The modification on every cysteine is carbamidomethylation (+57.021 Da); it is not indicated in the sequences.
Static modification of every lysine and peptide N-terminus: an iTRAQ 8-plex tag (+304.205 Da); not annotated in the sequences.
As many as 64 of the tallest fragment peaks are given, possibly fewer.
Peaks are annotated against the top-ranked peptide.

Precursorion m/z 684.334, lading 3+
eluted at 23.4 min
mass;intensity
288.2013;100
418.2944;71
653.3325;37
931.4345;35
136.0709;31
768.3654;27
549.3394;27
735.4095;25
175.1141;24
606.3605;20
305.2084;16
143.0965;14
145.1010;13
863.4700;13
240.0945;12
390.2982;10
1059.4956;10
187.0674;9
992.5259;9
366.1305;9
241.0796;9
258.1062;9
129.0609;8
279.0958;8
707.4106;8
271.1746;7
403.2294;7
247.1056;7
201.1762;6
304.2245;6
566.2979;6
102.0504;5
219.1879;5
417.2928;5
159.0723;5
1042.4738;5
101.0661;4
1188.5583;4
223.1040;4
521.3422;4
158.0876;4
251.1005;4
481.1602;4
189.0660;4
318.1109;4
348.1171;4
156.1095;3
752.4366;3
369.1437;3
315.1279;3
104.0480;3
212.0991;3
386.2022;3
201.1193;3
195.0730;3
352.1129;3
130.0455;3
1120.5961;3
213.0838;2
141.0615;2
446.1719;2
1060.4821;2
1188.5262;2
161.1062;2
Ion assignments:
* 288.2013 = y2+ +IR
* 403.2294 = y3+ +D
* 566.2979 = y4+ +Y
* 653.3325 = y5+ +S
* 768.3654 = y6+ +D
* 931.4345 = y7+ +Y
* 1059.4956 = y8+ +Q
* 1188.5262 = y9+ +E
* 418.2944 = b1+ +I
* 549.3394 = b2+ +M
* 606.3605 = b3+ +G
* 735.4095 = b4+ +E
* 863.4700 = b5+ +Q
* 992.5259 = b6+ +E
* 271.1746 = y2-NH3+
* 386.2022 = y3-NH3+
* 1042.4738 = y8-NH3+
* 390.2982 = a1+
* 521.3422 = a2+
* 707.4106 = a4+
* 366.1305 = int(YDS)
* 446.1719 = int(MGEQ)
* 481.1602 = int(DSYD)
Peptide candidates:
#1 IMGEQEQYDSYDIR [very high, 99%]
Mods: only the fixed ones
Calculated mass: 2049.9620 Da
Bonds covered: 12 of 13
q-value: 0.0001
Measured neutral mass: 2049.980 Da

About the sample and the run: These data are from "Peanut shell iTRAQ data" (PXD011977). Organism of origin: Arachis hypogaea. The sample: run type: fraction series; material: shell; extract: high-pH reversed-phase peptide fraction; itraq channels: mixed treatment conditions. Enzyme used for proteolysis: trypsin. MS/MS acquired on TripleTOF 5600.